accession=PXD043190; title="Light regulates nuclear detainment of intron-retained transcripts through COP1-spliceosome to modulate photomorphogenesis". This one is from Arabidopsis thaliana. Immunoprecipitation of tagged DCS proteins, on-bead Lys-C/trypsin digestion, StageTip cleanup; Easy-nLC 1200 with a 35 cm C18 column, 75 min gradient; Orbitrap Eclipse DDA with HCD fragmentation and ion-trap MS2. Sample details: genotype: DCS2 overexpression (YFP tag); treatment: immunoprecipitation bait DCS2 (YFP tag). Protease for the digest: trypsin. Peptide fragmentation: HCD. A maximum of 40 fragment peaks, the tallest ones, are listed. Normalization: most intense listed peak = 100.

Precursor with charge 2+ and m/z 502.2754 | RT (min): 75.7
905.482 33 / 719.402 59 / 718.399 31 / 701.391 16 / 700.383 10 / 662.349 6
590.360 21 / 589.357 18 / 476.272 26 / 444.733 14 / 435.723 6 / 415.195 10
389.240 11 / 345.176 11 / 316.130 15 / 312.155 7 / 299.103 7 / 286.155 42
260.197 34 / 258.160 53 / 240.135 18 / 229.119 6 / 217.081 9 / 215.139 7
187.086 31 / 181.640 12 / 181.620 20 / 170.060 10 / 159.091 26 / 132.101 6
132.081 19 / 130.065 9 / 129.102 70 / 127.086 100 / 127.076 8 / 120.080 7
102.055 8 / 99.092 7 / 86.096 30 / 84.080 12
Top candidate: VWEISEKL, confident
Modifications: none
Elemental formula: C47H74N10O14
Monoisotopic mass: 1002.5386 Da
Cleavages seen: 6 of 7
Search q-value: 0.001
Assigned peaks:
84.080 imm. K-NH3
86.096 imm. L/I
102.055 imm. E
132.101 y1
159.091 imm. W
258.160 a2
260.197 y2
286.155 b2
345.176 internal SEK
389.240 y3
415.195 b3
476.272 y4
589.357 y5
700.383 y6-H2O
718.399 y6